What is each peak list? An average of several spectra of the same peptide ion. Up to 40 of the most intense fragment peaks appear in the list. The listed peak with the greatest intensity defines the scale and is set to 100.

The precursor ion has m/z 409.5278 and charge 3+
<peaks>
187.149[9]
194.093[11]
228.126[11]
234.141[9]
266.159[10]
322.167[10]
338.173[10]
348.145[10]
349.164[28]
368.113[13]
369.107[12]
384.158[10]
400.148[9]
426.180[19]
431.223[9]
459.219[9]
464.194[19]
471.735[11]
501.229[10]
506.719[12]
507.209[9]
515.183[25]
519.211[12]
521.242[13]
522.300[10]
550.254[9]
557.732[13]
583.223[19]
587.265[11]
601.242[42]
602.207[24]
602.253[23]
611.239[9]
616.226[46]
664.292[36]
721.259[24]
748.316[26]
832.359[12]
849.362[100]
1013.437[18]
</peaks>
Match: ITYTFHDDSK
Reliability: firm, 99%
Modifications: none; Molecular formula: C55H79N13O19; Calculated monoisotopic mass: 1225.5615 Da; Matched intensity: 41%; Backbone bonds with an ion: 7 of 9; Protein's organism: Zea mays
Fragment assignments:
<peaks>
187.149[9] <none>
194.093[11] <none>
228.126[11] <none>
234.141[9] <y_2>
266.159[10] <none>
322.167[10] <none>
338.173[10] <none>
348.145[10] <none>
349.164[28] <y_3>
368.113[13] <int(HDD)>
369.107[12] <none>
384.158[10] <none>
400.148[9] <none>
426.180[19] <none>
431.223[9] <none>
459.219[9] <none>
464.194[19] <y_4>
471.735[11] <none>
501.229[10] <none>
506.719[12] <y_8²⁺>
507.209[9] <none>
515.183[25] <int(FHDD)>
519.211[12] <none>
521.242[13] <none>
522.300[10] <none>
550.254[9] <none>
557.732[13] <none>
583.223[19] <none>
587.265[11] <none>
601.242[42] <y_5>
602.207[24] <none>
602.253[23] <y_5+i>
611.239[9] <none>
616.226[46] <none>
664.292[36] <none>
721.259[24] <none>
748.316[26] <y_6>
832.359[12] <none>
849.362[100] <y_7>
1013.437[18] <none>
</peaks>

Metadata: The origin of the sample is Zea mays. The fragments were produced by CID.